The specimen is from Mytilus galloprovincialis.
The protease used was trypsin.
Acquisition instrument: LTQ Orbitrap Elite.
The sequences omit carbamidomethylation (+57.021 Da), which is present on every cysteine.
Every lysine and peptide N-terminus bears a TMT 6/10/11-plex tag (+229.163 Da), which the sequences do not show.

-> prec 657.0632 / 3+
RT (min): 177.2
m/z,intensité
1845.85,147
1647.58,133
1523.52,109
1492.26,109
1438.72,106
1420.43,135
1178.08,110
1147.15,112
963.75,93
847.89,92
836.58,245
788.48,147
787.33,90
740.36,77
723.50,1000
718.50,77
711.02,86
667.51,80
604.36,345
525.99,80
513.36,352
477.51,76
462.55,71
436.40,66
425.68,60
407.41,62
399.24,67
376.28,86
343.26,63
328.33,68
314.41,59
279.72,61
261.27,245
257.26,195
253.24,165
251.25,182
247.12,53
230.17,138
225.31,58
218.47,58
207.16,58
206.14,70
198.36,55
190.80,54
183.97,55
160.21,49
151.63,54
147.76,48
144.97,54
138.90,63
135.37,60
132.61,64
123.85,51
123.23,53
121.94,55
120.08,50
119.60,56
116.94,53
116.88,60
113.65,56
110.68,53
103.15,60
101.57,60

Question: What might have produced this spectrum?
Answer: LLGPLLESEAINNK 0.99

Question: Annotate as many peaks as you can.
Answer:
230.17	cleaved tag
343.26	b1
376.28	y1
513.36	b3
604.36	y3
723.50	b5
788.48	y5
836.58	b6

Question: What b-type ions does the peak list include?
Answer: b1, b3, b5 and b6.